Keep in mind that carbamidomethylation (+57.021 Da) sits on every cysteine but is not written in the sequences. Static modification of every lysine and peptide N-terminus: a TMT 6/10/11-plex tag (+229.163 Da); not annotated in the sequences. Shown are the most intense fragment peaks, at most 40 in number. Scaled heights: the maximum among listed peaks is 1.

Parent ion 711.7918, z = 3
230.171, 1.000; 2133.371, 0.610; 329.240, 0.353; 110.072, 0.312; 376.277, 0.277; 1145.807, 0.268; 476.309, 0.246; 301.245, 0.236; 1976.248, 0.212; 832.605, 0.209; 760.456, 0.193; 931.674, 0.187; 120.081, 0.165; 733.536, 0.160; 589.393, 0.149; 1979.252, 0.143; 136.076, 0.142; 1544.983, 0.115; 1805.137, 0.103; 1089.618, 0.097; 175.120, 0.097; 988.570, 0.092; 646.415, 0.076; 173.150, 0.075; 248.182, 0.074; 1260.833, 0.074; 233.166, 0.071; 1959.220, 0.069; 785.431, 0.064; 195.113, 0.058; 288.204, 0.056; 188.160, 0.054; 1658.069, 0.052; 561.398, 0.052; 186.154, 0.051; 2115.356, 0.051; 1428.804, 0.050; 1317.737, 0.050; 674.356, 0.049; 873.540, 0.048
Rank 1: VFIGNLN[+0.9840]TLVVKK
Posterior probability: 99%
Formula: C92[13C]12H176N19[15N]3O24
Explained intensity: 74%
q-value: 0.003
Measured neutral mass: 2132.354 Da
Residues whose order the peaks leave open: none
Matched peaks: 120.081 is imm F | 230.171 is tag ion | 301.245 is a1 | 329.240 is b1 | 376.277 is y1 | 476.309 is b2 | 561.398 is a3 | 589.393 is b3 | 646.415 is b4 | 733.536 is y2 | 760.456 is b5 | 832.605 is y3 | 873.540 is b6 | 931.674 is y4 | 988.570 is b7 | 1089.618 is b8 | 1145.807 is y6 | 1260.833 is y7 | 1544.983 is y10 | 1658.069 is y11 | 1805.137 is y12 | 2133.371 is precursor

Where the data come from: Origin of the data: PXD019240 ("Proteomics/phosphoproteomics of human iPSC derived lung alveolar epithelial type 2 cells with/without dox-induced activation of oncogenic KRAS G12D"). Source species: Homo sapiens. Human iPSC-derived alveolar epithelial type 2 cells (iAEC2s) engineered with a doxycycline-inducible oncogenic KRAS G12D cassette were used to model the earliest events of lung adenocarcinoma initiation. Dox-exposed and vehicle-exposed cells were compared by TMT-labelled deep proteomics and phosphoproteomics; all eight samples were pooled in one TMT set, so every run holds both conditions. Peptides were generated by digestion with trypsin. The instrument in this experiment was Q Exactive HF-X. Note that fragments of known charge are reported as if singly charged.